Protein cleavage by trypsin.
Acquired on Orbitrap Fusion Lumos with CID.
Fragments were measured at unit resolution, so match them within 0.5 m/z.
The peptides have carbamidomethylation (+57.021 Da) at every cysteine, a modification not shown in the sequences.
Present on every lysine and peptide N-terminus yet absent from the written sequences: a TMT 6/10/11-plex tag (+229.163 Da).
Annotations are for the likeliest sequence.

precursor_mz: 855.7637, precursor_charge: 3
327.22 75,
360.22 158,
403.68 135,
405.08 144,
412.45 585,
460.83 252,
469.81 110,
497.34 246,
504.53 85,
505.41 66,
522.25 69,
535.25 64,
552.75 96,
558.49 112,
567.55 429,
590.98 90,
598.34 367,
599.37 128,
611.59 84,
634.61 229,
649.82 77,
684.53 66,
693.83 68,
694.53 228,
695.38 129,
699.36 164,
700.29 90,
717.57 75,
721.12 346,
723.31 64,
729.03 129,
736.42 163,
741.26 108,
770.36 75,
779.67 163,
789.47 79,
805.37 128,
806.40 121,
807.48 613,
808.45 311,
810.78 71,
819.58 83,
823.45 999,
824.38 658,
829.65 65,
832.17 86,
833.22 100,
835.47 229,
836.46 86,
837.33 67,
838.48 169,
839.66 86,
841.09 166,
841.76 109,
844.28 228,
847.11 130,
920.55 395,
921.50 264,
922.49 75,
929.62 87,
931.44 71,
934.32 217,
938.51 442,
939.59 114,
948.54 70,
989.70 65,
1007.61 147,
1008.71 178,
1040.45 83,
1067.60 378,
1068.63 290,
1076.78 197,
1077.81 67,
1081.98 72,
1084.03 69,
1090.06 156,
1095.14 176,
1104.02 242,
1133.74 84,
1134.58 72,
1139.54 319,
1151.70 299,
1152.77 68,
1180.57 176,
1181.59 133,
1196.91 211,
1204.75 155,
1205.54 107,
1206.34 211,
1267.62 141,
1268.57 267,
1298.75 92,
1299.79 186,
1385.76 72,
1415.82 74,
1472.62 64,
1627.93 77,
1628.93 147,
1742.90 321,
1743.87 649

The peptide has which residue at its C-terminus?
Arginine, R.

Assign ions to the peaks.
{"360.22": "y3 +ANR", "497.34": "y4 +H", "598.34": "y5 +T", "823.45": "y7 +PQ", "412.45": "y7(2+)", "938.51": "y8 +D", "469.81": "y8(2+)", "1067.60": "y9 +E", "1180.57": "y10 +L", "590.98": "y10(2+)", "1267.62": "y11 +S", "634.61": "y11(2+)", "736.42": "y13(2+) +GF", "522.25": "b2 +YE", "694.53": "b4 +TA", "807.48": "b5 +L", "1007.61": "b7 +LS", "1151.70": "b9 +SG", "1298.75": "b10 +F", "649.82": "b10(2+)", "1385.76": "b11 +S", "1627.93": "b13 +LE", "1742.90": "b14 +D", "1104.02": "b18(2+)", "1139.54": "b19(2+) +A", "789.47": "b5-18", "989.70": "b7-18", "1133.74": "b9-18", "684.53": "b11-18(2+)", "805.37": "y7-18 or b13-18(2+)", "920.55": "b6 or b15(2+)", "599.37": "y5+i", "695.38": "b4+i", "808.45": "b5+i", "824.38": "y7+i", "939.59": "y8+i", "1068.63": "y9+i", "1134.58": "b9-18+i", "1152.77": "b9+i", "1181.59": "y10+i"}

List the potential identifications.
YETALLSSGFSLEDPQTHANR [near certain, 99%]

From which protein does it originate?
Heat shock protein HSP 90-alpha (HSP90AA1, P07900), residues 667 to 687.

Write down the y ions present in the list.
y3, y4, y5, y7, y8, y9, y10, y11 and y13.

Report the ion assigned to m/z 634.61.
The peak at m/z 634.61 is y11(2+): the last 11 residues (SLEDPQTHANR), charge 2+.